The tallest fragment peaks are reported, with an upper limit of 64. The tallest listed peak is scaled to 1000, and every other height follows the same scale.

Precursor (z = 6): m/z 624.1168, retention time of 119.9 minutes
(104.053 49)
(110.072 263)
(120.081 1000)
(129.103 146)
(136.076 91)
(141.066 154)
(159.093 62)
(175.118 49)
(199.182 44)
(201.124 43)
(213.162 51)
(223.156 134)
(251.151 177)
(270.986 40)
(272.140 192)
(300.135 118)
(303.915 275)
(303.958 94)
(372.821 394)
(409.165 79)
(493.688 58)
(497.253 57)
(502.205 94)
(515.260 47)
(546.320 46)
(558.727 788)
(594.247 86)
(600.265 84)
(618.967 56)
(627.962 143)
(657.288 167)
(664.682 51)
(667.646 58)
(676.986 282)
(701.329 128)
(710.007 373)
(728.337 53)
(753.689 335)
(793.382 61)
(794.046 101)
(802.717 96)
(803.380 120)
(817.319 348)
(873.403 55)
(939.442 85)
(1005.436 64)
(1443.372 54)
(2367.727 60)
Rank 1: HLYTADMFTHGIQSAAHFVM[Oxidation]FFAPWC[Carbamidomethyl]GHC[Carbamidomethyl]QR (confidence 0.45); alternatively HLYTADM[Oxidation]FTHGIQSAAHFVMFFAPWC[Carbamidomethyl]GHC[Carbamidomethyl]QR (confidence 0.25); alternatively HLYTADMFTHGIQSAAHFVMFFAPW[Oxidation]C[Carbamidomethyl]GHC[Carbamidomethyl]QR (confidence 0.10)
Localization is not certain.
Identified fragments, assuming the first:
- 104.053: immonium M
- 110.072: immonium H
- 120.081: immonium F
- 136.076: immonium Y
- 159.093: immonium W
- 175.118: y1
- 223.156: a2
- 251.151: b2
- 409.165: y6++
- 493.688: y7-NH3++
- 497.253: b4-H2O
- 502.205: y7++
- 515.260: b4
- 600.265: y4
- 627.962: b17+++
- 657.288: y5
- 676.986: b18+++
- 701.329: b6
- 710.007: b19+++
- 817.319: y6

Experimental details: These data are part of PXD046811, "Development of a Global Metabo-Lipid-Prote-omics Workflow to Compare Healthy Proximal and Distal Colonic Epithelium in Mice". The origin of the sample is Mus musculus. Enzymatic digestion was performed using trypsin. Fragment spectra were generated by HCD and measured on Q Exactive HF-X.